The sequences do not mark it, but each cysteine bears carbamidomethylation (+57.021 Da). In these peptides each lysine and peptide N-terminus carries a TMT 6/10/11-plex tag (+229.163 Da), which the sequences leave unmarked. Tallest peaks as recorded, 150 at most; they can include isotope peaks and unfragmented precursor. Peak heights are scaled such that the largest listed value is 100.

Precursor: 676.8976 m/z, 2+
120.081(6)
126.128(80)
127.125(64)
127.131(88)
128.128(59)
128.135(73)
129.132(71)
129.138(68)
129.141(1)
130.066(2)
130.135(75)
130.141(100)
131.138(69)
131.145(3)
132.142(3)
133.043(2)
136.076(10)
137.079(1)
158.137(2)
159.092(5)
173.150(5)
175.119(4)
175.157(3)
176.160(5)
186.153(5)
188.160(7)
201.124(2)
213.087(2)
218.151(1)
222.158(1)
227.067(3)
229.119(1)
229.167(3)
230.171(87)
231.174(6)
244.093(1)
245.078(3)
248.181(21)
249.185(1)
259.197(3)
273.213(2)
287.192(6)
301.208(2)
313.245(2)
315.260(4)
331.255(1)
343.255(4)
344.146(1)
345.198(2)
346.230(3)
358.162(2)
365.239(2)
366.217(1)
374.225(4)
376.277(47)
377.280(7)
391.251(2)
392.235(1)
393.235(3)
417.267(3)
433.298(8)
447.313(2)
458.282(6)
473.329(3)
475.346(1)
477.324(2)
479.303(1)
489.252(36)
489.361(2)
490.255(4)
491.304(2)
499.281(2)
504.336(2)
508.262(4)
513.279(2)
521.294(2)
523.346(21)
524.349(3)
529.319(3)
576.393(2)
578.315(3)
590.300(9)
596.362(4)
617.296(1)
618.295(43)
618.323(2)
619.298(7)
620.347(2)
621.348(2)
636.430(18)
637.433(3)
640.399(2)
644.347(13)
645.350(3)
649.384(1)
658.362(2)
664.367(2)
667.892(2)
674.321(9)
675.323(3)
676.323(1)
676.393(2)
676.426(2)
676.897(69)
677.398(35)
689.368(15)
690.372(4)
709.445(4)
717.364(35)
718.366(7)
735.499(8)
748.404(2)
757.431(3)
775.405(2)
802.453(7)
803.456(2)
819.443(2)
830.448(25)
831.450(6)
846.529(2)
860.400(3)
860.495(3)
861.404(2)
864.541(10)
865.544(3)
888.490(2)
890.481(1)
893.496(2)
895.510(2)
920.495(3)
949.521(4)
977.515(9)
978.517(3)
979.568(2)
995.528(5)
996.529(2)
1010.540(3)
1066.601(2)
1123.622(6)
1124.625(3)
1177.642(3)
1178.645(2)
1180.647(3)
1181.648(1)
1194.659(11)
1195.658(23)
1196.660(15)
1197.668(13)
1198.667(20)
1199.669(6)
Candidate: GSDEVLFK
Confidence in the match: 0.99
Runners-up: n/a
Monoisotopic mass: 1351.7753 Da
Mass error: +3.9 ppm
Share of listed intensity explained: 78%
Cleavages seen: 7 of 7
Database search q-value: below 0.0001
Protein: Rap guanine nucleotide exchange factor 4 (Rapgef4, Q9EQZ6)
Location: 666-673
Observed mass: 1351.781 Da
Assigned peaks:
* 120.08 = imm F
* 126.13 = reporter
* 127.13 = reporter
* 127.13 = reporter
* 128.13 = reporter
* 128.14 = reporter
* 129.13 = reporter
* 129.14 = reporter
* 129.14 = reporter
* 130.14 = reporter
* 130.14 = reporter
* 131.14 = reporter
* 131.15 = reporter
* 132.14 = reporter isotope
* 230.17 = whole tag
* 231.17 = whole tag isotope
* 259.20 = a1
* 287.19 = b1
* 344.15 = int DEV
* 346.23 = a2
* 374.23 = b2
* 376.28 = y1
* 377.28 = y1 isotope
* 489.25 = b3
* 490.26 = b3 isotope
* 523.35 = y2
* 524.35 = y2 isotope
* 590.30 = a4
* 618.30 = b4
* 619.30 = b4 isotope
* 636.43 = y3
* 637.43 = y3 isotope
* 667.89 = precursor-H2O++
* 676.90 = precursor++
* 677.40 = precursor++ isotope
* 689.37 = a5
* 690.37 = a5 isotope
* 717.36 = b5
* 718.37 = b5 isotope
* 735.50 = y4
* 802.45 = a6
* 803.46 = a6 isotope
* 830.45 = b6
* 831.45 = b6 isotope
* 846.53 = y5-H2O
* 864.54 = y5
* 865.54 = y5 isotope
* 949.52 = a7
* 977.52 = b7
* 978.52 = b7 isotope
* 979.57 = y6
* 1066.60 = y7

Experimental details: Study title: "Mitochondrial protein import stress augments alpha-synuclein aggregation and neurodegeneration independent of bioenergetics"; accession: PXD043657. The sample derives from Mus musculus. Experimental condition: material: spinal cord, Triton X-100 insoluble fraction; extract: 0.5% Triton X-100 insoluble fraction. Proteins were cut into peptides with trypsin. The measurements were made on Orbitrap Fusion Lumos.